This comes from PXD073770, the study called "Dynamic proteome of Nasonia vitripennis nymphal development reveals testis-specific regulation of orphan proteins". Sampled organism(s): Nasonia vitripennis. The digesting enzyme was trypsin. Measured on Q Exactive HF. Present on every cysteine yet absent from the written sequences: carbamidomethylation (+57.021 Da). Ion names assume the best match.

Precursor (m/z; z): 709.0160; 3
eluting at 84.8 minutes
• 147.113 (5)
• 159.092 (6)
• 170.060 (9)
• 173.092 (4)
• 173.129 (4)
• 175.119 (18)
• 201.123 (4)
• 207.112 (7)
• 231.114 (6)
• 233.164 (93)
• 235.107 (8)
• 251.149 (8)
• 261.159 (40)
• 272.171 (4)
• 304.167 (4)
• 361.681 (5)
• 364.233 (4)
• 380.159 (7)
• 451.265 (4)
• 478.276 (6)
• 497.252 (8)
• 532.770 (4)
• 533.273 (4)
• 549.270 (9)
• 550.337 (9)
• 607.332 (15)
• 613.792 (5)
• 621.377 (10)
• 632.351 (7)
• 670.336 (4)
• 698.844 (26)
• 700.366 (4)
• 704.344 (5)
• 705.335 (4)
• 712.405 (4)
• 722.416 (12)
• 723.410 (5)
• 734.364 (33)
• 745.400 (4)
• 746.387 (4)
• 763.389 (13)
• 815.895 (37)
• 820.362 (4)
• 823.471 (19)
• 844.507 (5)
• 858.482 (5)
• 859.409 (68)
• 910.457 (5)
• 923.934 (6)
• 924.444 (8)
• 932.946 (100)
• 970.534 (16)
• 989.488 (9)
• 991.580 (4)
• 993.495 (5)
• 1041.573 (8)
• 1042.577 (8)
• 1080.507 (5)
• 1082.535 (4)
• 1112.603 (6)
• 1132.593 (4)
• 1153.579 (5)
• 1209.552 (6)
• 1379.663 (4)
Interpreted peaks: 175.119 y1 +R; 607.332 y4 +RFE; 361.681 y5^2+ +D; 549.270 y8^2+ +FID; 613.792 y9^2+ +E; 670.336 y10^2+ +I; 698.844 y11^2+ +G; 734.364 y12^2+ +A; 815.895 y13^2+ +Y; 859.409 y14^2+ +S; 932.946 y15^2+ +F; 989.488 y16^2+ +L; 261.159 b2 +FL; 704.344 y5-18; 705.335 y5-17; 820.362 y6-17; 1080.507 y8-17; 1209.552 y9-17; 1379.663 y11-17; 923.934 y15-18^2+; 233.164 a2; 207.112 FS-28 internal; 235.107 FS internal
Call: FLFSYAGIEFIDDRFER [99%]
Precursor mass error: -2.6 ppm
Explained intensity: 66%
Backbone bonds with an ion: 12 of 16
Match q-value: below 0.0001
Species: Nasonia vitripennis
Residues the ladder does not order: F10-D12, R14-E16
Probably mixed in: IHINPGMFTAAFTTAVIYR (3+, m/z 708.37): 251.149 b2; 364.233 b3; 451.265 y3; 478.276 b4; 550.337 y4; 632.351 b6; 722.416 y6; 763.389 b7; 823.471 y7; 910.457 b8; 970.534 y8; 1041.573 y9; 1112.603 y10; 1153.579 b11